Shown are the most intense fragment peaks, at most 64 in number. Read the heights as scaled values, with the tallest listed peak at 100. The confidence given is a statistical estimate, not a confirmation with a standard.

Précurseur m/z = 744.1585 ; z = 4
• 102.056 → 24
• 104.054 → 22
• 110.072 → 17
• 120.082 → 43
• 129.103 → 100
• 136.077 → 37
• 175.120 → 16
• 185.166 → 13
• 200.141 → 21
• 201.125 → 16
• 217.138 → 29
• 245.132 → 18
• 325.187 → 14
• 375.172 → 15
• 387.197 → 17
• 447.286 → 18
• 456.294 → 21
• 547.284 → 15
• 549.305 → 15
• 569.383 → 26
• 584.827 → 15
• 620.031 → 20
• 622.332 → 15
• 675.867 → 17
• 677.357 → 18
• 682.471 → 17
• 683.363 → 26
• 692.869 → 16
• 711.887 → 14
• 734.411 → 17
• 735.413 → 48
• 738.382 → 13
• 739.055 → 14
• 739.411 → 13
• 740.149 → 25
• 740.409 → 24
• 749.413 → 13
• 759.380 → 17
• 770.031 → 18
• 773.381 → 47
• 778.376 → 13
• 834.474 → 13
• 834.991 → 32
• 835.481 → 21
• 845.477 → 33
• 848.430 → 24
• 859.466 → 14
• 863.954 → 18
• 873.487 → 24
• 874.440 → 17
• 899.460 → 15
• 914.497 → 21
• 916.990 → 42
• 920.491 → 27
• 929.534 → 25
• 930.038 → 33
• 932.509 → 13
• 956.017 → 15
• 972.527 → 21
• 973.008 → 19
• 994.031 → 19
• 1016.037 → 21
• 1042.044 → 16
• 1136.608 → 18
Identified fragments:
* 120.082 = F immonium
* 136.077 = Y immonium
* 569.383 = y5
* 848.430 = b8
* 102.056 = E immonium
* 456.294 = y4
* 447.286 = y8++
* 759.380 = b7-H2O
* 682.471 = y6
* 175.120 = y1
First choice: TRATFAEALQDAEKYVGKTPNILALPR
Probability correct: 0.60
Precursor neutral mass: 2972.605 Da

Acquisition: Species of origin: Acididesulfobacillus acetoxydans. Sample conditions: strain: DSM 29876; material: cells; medium: anoxic basal medium with glycerol and yeast extract; time: mid-exponential phase; treatment: sulfate as electron acceptor (20 mM sulfate). Enzyme: trypsin. Instrument used: Orbitrap Exploris 480. Fragmentation used: HCD.